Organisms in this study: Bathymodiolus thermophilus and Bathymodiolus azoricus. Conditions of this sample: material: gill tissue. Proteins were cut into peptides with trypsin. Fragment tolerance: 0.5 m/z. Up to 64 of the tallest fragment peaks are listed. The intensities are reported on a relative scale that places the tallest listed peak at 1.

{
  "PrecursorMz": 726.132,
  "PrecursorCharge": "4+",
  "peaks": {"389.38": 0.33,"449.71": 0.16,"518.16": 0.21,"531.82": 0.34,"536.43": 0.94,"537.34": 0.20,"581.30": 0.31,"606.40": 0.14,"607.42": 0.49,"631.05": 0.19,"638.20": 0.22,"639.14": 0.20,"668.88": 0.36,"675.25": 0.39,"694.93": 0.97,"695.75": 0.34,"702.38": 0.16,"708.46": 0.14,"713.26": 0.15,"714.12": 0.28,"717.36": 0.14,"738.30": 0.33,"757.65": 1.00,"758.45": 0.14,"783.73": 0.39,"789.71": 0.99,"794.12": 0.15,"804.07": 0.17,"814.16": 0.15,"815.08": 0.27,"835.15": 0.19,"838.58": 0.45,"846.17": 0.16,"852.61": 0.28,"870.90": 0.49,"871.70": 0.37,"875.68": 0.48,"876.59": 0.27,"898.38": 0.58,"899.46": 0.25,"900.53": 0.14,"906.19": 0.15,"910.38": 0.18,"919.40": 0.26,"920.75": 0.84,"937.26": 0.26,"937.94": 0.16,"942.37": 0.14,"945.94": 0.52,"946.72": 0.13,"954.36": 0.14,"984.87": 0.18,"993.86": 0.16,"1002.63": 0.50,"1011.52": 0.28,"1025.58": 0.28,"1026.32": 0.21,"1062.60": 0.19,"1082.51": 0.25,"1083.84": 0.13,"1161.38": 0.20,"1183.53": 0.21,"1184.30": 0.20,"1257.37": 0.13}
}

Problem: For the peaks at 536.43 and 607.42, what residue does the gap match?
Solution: Spacing 70.99 -> alanine (A), residue mass 71.04.

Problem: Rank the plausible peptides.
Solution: VSSAFFVNPLVNLSQSEAIYQAFIEK
Reliability: very high, 99%

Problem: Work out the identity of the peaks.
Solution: y3 = 389.38, y4 = 536.43, y5 = 607.42, y7 = 898.38, y8 = 1011.52, y10^2 = 606.40, y12^2 = 714.12, y13^2 = 757.65, y14^2 = 814.16, y15^2 = 870.90, y16^2 = 920.75, y18^2 = 1025.58, b8 = 852.61, b10 = 1062.60, b13^2 = 694.93, b16^2 = 846.17, b17^2 = 910.38, b18^2 = 945.94, b19^2 = 1002.63, b22^2 = 1183.53, b23^2 = 1257.37, y6-H2O = 717.36, b18-H2O^2 = 937.26, b7 or b14^2 = 738.30, y9 or y19^2 = 1082.51, y4+i = 537.34, y7+i = 899.46

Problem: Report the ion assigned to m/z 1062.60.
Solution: m/z 1062.60 corresponds to b10, i.e. the first 10 residues (VSSAFFVNPL), charge 1+.

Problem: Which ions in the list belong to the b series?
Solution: b8, b10, b13, b16, b17, b18, b19, b22 and b23.

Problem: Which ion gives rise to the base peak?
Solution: The signal at m/z 757.65 is annotated y13^2: the last 13 residues (SQSEAIYQAFIEK), charge 2+.